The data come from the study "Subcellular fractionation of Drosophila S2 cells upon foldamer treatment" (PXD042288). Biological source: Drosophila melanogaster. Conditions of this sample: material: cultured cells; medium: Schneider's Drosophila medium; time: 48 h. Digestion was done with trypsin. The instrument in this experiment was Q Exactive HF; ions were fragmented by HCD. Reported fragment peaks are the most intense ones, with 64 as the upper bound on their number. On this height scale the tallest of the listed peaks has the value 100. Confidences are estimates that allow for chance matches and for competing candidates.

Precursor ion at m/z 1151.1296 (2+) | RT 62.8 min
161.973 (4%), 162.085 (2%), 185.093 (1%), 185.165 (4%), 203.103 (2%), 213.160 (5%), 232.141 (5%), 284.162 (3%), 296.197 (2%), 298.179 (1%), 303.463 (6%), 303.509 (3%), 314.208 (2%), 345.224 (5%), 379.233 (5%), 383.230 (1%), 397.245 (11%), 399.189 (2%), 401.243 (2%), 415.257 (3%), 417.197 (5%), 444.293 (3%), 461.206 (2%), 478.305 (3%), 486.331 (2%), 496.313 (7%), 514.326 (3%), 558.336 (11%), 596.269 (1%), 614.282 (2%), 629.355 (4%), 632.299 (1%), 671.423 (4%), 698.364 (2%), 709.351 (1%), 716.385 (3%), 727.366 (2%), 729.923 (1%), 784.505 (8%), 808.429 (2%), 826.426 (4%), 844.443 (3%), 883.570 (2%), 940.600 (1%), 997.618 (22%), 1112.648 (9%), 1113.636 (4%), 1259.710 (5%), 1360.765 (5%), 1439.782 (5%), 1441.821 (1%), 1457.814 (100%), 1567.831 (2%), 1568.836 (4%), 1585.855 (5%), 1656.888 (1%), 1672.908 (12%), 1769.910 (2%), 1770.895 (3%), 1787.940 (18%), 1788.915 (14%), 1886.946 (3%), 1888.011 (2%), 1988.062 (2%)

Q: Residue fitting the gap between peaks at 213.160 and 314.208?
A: Subtraction gives 101.048, which matches the residue mass of threonine (T) (101.048).

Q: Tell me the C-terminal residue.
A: R, that is, arginine.

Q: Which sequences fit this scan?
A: VITTVDSQPTFDGGVLINVLGR, probability 0.99

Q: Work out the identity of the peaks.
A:
m/z 185.093: int. TT-H2O
m/z 185.165: a2
m/z 203.103: int. TT
m/z 213.160: b2
m/z 232.141: y2
m/z 296.197: b3-H2O
m/z 314.208: b3
m/z 345.224: y3
m/z 397.245: b4-H2O
m/z 415.257: b4
m/z 417.197: int. TTVD
m/z 444.293: y4
m/z 461.206: int. PTFD
m/z 486.331: a5
m/z 496.313: b5-H2O
m/z 514.326: b5
m/z 558.336: y5
m/z 629.355: b6
m/z 671.423: y6
m/z 716.385: b7
m/z 784.505: y7
m/z 826.426: b8-H2O
m/z 844.443: b8
m/z 883.570: y8
m/z 940.600: y9
m/z 997.618: y10
m/z 1112.648: y11
m/z 1259.710: y12
m/z 1360.765: y13
m/z 1457.814: y14
m/z 1568.836: y15-NH3
m/z 1672.908: y16
m/z 1769.910: y17-H2O
m/z 1770.895: y17-NH3
m/z 1787.940: y17
m/z 1988.062: y19

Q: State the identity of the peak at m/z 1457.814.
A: m/z: 1457.814 | Ion: y14 | Description: the last 14 residues (PTFDGGVLINVLGR), charge 1+

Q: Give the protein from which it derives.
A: NTF2-related export protein (Ntf-2, Q9VRD6), residues 70 to 91.